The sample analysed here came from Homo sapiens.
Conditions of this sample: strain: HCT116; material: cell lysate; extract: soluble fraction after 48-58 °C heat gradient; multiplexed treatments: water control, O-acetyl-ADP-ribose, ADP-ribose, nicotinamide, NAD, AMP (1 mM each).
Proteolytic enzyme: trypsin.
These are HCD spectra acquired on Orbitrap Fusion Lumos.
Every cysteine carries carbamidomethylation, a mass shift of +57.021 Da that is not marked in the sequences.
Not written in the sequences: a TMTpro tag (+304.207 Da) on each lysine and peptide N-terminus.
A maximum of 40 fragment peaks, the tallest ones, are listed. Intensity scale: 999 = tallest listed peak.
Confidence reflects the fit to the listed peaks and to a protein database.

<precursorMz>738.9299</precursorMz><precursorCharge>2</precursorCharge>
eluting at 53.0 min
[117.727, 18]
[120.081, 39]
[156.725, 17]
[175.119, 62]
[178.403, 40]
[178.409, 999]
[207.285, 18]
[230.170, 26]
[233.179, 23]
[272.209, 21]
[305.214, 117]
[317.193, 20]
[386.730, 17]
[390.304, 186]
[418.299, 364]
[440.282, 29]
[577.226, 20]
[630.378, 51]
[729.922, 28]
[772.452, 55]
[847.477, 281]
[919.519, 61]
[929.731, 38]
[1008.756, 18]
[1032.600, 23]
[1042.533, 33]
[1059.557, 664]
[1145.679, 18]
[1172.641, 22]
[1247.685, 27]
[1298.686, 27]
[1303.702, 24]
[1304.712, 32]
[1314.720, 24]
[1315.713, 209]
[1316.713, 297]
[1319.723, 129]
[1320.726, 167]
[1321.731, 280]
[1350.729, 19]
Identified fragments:
175.119,y1 +R
317.193,y3 +AA
847.477,y8
1059.557,y10 +PD
418.299,b1 +I
630.378,b3 +PD
772.452,b5 +AA
919.519,b6 +F
1032.600,b7 +I
1042.533,y10-NH3
390.304,a1
729.922,parent-H2O^2
120.081,imm. F
305.214,whole tag
Peptide call: IPDAAFIQAAR (99%)
Formula: C61[13C]7H110N16[15N]2O18
Precursor mass error: +2.1 ppm
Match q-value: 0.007
From protein: Intron Large complex component GCFC2 (GCFC2, P16383)
Position in protein: 134-144
Precursor neutral mass: 1475.845 Da
Residues whose order the peaks leave open: P2-D3